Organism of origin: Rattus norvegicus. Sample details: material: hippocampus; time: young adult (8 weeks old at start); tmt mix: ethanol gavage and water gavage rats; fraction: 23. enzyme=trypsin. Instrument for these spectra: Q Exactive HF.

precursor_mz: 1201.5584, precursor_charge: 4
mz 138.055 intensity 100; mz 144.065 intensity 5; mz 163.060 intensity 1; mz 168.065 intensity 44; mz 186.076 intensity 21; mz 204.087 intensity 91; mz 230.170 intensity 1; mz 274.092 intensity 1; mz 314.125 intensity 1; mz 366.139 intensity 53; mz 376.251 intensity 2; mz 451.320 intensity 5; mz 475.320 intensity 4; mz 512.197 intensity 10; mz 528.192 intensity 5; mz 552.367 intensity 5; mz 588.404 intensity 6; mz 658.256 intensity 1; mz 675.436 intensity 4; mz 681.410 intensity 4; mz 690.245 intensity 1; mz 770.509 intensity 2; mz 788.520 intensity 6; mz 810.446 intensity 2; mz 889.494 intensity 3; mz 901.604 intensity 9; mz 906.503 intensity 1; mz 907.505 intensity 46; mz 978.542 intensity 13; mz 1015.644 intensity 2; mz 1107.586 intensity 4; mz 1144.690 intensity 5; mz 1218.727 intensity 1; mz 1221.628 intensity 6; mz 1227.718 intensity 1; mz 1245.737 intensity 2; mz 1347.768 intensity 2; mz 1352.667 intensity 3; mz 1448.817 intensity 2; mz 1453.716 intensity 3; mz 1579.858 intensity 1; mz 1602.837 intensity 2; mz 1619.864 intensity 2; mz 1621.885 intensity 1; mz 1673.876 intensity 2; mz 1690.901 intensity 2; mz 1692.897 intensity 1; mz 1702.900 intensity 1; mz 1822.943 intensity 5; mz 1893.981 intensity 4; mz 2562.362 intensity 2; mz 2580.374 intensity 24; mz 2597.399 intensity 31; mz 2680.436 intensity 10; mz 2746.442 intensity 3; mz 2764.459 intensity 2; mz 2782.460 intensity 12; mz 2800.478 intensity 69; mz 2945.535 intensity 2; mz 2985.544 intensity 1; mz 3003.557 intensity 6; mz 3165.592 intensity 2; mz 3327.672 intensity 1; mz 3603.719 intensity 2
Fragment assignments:
* 451.320 = y1
* 552.367 = y2
* 681.410 = y3
* 810.446 = y4
* 907.505 = y5
* 978.542 = y6
* 1107.586 = y7
* 1221.628 = y8
* 1352.667 = y9
* 1453.716 = y10
* 376.251 = b1
* 475.320 = b2
* 588.404 = b3
* 675.436 = b4
* 788.520 = b5
* 901.604 = b6
* 1015.644 = b7
* 1144.690 = b8
* 1245.737 = b9
* 1619.864 = b12
* 1690.901 = b13
* 889.494 = y5-H2O
* 770.509 = b5-H2O
* 1227.718 = b9-H2O
* 1602.837 = b12-NH3
* 1673.876 = b13-NH3
* 138.055 = HexNAc fragment
* 144.065 = HexNAc fragment
* 168.065 = HexNAc-2H2O
* 186.076 = HexNAc-H2O
* 204.087 = HexNAc
* 274.092 = NeuAc-H2O
* 366.139 = HexHexNAc
* 512.197 = HexHexNAcFuc
* 528.192 = Hex2HexNAc
* 2597.399 = Y0
* 2800.478 = Y1
* 3003.557 = Y2
* 3165.592 = Y3
* 3327.672 = Y4
Top hit: (+304.21)-AVISLLNETMNEAPEETK(+304.21), glycosylated (about 2206 Da of glycan, composition uncertain)
Certainty: high